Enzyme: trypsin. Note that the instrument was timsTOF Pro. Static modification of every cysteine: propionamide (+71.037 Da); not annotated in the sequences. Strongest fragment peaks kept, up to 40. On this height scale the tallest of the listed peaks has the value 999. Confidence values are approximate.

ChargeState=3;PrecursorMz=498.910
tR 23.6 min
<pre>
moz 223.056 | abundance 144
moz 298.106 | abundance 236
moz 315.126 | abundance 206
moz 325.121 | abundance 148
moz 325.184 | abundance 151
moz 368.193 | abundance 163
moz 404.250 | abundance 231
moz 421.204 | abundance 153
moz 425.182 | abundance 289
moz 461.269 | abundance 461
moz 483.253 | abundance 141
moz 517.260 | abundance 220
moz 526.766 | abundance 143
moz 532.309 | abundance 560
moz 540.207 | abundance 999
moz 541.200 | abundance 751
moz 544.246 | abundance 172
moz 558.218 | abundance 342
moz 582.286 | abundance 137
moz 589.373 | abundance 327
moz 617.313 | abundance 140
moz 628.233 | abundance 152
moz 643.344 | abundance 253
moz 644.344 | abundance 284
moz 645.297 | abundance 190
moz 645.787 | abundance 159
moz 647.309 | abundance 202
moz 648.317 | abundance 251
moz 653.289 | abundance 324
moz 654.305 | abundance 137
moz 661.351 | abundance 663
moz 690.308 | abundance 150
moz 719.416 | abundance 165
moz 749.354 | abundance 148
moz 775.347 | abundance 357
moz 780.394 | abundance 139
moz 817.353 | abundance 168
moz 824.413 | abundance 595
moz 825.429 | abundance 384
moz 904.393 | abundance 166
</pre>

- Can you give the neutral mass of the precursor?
  It is 1493.708 Da, since (m/z − 1.00728) × 3 gives that value.

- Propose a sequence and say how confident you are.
  QDAQDLYEAGEKK (almost certain)

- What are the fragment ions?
  m/z 404.250: y3
m/z 461.269: y4
m/z 532.309: y5
m/z 661.351: y6
m/z 824.413: y7
m/z 526.766: y9++
m/z 315.126: b3
m/z 558.218: b5
m/z 643.344: y6-H2O
m/z 582.286: y10-NH3++
m/z 617.313: y11-H2O++
m/z 298.106: b3-NH3
m/z 425.182: b4-H2O
m/z 540.207: b5-H2O
m/z 653.289: b6-H2O

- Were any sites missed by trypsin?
  Yes, 1; the enzyme did not cut after K12.

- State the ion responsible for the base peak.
  The ion b5-H2O accounts for m/z 540.207: the first 5 residues (QDAQD), charge 1+ after loss of water.